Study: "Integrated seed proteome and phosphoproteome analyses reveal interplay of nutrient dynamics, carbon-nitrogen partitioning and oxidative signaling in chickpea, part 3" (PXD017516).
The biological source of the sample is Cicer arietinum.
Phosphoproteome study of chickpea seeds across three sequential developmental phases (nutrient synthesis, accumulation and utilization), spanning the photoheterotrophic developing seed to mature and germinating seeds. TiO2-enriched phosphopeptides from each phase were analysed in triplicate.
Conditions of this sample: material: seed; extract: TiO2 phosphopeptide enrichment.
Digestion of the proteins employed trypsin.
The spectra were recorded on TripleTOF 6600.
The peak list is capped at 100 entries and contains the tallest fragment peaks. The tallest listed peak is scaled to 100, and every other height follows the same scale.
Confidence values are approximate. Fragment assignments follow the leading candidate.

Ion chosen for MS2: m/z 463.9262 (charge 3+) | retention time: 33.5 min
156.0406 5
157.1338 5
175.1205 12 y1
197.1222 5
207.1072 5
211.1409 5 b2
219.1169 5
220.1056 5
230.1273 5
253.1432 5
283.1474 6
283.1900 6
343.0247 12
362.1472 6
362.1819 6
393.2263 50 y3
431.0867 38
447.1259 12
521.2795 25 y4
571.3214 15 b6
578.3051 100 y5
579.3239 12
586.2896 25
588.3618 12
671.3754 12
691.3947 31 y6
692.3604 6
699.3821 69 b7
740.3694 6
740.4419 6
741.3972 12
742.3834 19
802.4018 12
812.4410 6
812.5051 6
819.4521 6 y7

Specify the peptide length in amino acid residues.
13 residues in total.

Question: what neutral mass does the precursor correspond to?
1388.757 Da, the result of (m/z minus 1.00728) times 3.

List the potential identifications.
1) LPFAAAQIGQAFR 99%

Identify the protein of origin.
glycine--tRNA ligase (LOC101510708, A0A1S2Y5E7), residues 307 to 319.

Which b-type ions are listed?
b2, b6 and b7.